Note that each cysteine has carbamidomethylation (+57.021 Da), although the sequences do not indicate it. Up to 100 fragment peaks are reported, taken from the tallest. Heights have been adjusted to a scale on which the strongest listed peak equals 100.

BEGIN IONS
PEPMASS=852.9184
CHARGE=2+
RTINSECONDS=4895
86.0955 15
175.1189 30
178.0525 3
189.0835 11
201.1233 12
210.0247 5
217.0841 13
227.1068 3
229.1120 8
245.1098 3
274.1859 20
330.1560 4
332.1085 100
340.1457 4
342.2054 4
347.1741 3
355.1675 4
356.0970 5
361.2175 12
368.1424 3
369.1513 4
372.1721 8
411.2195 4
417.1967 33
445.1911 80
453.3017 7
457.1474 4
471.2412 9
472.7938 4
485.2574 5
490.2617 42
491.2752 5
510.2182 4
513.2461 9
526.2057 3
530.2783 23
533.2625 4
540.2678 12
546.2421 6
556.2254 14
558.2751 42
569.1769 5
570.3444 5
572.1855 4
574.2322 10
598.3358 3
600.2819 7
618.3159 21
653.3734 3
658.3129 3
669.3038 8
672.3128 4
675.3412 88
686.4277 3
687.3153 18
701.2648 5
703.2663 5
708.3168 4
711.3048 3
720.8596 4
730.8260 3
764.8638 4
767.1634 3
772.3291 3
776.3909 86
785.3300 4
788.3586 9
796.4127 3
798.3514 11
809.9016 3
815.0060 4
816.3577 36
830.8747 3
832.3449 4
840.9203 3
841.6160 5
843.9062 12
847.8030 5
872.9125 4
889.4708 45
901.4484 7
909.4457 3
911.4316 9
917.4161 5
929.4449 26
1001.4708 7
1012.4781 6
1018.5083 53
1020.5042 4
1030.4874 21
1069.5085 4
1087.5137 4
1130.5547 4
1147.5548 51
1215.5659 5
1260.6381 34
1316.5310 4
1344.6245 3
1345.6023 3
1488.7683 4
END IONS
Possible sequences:
- SEDILEEITGQESVR 99%
Elemental formula: C70H117N19O30
Calculated monoisotopic mass: 1703.8214 Da
Precursor mass error: +0.5 ppm
Explained intensity: 79%
Backbone bonds with an ion: 13 of 14
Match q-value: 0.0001
Precursor neutral mass: 1703.822 Da
Residues whose order the peaks leave open: S1-E2
Fragment assignments: 86.10 (imm(L/I)), 175.12 (y1), 189.08 (a2), 217.08 (b2), 274.19 (y2), 332.11 (b3), 361.22 (y3), 372.17 (LEE internal), 417.20 (a4), 445.19 (b4), 471.24 (EDIL internal), 485.26 (ILEE internal), 490.26 (y4), 530.28 (a5), 540.27 (b5-H2O), 558.28 (b5), 618.32 (y5), 658.31 (y6-NH3), 669.30 (b6-H2O), 675.34 (y6), 687.32 (b6), 776.39 (y7), 798.35 (b7-H2O), 816.36 (b7), 843.91 (p-H2O++), 889.47 (y8), 901.45 (a8), 911.43 (b8-H2O), 929.44 (b8), 1001.47 (y9-NH3), 1012.48 (b9-H2O), 1018.51 (y9), 1030.49 (b9), 1069.51 (b10-H2O), 1087.51 (b10), 1147.55 (y10), 1215.57 (b11), 1260.64 (y11), 1344.62 (b12), 1488.77 (y13)

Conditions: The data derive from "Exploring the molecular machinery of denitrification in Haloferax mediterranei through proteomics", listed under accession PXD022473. Source organism: Haloferax mediterranei ATCC 33500. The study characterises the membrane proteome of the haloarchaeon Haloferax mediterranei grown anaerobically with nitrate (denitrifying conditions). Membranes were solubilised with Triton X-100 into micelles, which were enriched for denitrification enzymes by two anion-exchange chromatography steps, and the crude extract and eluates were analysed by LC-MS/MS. Recorded for this sample: strain: R-4 (ATCC 33500); material: membrane fraction (detergent micelles); genotype: wild type; treatment: anaerobic with 50 mM nitrate (denitrifying); time: 6 days anaerobic incubation; medium: 20% salt water with 0.5% yeast extract; extract: Triton X-100 solubilised membrane proteins; method: reversed-phase peptide LC, positive ESI QTOF, Auto MS/MS. Digestion of the proteins employed trypsin. Fragment ions were generated by CID.